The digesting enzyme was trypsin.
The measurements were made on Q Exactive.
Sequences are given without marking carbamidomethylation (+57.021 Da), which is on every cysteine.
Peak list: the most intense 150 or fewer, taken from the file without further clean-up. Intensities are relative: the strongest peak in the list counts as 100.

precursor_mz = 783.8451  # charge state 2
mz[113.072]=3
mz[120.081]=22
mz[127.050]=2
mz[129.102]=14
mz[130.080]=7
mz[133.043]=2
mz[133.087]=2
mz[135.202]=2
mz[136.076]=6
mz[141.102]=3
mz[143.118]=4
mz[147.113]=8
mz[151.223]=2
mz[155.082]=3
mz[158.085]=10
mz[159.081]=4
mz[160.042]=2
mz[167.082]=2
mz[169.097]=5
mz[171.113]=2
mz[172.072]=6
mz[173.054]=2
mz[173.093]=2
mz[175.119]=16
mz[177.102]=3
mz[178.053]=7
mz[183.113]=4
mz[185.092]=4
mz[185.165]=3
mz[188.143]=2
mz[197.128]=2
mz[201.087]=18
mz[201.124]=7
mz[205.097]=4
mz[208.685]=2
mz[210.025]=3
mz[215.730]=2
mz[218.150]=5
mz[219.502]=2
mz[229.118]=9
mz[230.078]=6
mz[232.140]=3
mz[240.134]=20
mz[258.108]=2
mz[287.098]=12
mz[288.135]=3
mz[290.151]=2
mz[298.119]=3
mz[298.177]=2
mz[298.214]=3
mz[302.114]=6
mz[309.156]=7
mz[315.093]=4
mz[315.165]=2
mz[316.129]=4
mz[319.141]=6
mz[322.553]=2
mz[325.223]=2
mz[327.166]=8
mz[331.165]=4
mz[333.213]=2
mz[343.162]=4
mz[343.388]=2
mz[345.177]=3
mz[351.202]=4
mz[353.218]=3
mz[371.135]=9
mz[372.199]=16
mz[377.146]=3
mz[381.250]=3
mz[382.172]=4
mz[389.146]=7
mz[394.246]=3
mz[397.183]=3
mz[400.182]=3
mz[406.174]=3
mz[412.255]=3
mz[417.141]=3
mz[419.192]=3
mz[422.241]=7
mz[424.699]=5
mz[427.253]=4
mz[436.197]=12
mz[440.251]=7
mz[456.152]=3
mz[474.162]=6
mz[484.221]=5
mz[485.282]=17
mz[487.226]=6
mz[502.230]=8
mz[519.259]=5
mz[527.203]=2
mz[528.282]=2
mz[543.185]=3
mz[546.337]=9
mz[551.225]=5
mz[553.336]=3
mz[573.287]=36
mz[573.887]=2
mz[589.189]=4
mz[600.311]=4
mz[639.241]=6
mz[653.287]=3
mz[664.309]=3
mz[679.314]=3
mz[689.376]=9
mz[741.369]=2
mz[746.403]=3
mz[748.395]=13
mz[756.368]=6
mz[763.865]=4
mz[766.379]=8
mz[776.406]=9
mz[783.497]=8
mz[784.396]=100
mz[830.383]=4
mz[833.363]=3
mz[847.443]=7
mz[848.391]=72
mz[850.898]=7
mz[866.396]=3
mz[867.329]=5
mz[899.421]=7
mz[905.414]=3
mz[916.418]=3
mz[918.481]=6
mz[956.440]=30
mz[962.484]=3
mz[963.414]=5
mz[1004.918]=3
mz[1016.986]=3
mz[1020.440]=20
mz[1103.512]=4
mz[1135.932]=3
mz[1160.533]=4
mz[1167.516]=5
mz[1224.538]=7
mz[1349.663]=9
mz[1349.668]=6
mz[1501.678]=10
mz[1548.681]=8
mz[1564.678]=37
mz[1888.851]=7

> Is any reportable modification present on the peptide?
Yes, report oxidation on M14.

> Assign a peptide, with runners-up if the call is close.
IDNGFGDPSIDGGM(+15.99)R - 99%

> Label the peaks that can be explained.
120.081	F immonium
175.119	y1
201.124	a2
229.118	b2
230.078	int. DGG
287.098	int. DNG
298.177	int. PSI
315.165	a3
319.141	int. NGF
343.162	b3
372.199	y4-CH4SO
377.146	int. GFGD
382.172	b4-H2O
400.182	b4
424.699	y8^2
436.197	y4
487.226	y5-CH4SO
551.225	y5
600.311	y6-CH4SO
664.309	y6
784.396	y8-CH4SO
830.383	y8-H2O
848.391	y8
899.421	y9-CH4SO
956.440	y10-CH4SO
963.414	y9
1020.440	y10
1103.512	y11-CH4SO
1160.533	y12-CH4SO
1167.516	y11
1224.538	y12

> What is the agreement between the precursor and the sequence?
theoretical_mz=783.8463; error=-1.5 ppm.

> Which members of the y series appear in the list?
y1, y4, y5, y6, y8, y9, y10, y11 and y12.